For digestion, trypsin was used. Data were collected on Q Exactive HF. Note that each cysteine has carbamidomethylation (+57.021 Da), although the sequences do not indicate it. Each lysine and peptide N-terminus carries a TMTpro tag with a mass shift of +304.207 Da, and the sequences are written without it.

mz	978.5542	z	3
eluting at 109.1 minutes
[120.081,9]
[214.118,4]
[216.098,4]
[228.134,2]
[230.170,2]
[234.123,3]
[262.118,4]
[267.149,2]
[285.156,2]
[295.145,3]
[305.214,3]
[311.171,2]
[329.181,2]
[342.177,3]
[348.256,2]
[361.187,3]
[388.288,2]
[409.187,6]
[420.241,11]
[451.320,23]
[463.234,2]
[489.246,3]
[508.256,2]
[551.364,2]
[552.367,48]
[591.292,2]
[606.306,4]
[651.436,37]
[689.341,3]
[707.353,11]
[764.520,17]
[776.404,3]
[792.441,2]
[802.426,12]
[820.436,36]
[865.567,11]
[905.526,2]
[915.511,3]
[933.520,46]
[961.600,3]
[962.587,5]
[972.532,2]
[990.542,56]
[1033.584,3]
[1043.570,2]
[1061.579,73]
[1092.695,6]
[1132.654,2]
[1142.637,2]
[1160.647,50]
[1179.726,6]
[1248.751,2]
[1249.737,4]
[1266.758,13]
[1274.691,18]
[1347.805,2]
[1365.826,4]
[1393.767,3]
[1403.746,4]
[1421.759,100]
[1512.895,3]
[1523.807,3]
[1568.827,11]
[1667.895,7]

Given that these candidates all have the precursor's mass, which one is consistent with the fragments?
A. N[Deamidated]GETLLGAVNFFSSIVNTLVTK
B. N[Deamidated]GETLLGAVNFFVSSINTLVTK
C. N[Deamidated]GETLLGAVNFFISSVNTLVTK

Answer: B

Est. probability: 0.99
Fragment annotation: y1+ at 451.320; y2+ at 552.367; y3+ at 651.436; y4+ at 764.520; y5+ at 865.567; y7+ at 1092.695; y8+ at 1179.726; y9+ at 1266.758; y10+ at 1365.826; y11+ at 1512.895; b1+ at 420.241; b3+ at 606.306; b4+ at 707.353; b5+ at 820.436; b6+ at 933.520; b7+ at 990.542; b8+ at 1061.579; b9+ at 1160.647; b10+ at 1274.691; b11+ at 1421.759; b12+ at 1568.827; b13+ at 1667.895; y6-H2O+ at 961.600; y6-NH3+ at 962.587; y9-H2O+ at 1248.751; y9-NH3+ at 1249.737; y10-H2O+ at 1347.805; b4-H2O+ at 689.341; b5-H2O+ at 802.426; b6-H2O+ at 915.511; b8-H2O+ at 1043.570; b9-H2O+ at 1142.637; b11-H2O+ at 1403.746; a5+ at 792.441; a6+ at 905.526; a8+ at 1033.584; a9+ at 1132.654; a11+ at 1393.767; internal VN at 214.118; internal NT at 216.098; internal IN at 228.134; internal NF-CO at 234.123; internal NF at 262.118; internal FF-CO at 267.149; internal AVN at 285.156; internal FF at 295.145; internal INT-H2O at 311.171; internal INT at 329.181; internal GAVN at 342.177; internal VNF at 361.187; internal NFF at 409.187; internal VNFF at 508.256; imm(F) at 120.081; intact tag at 305.214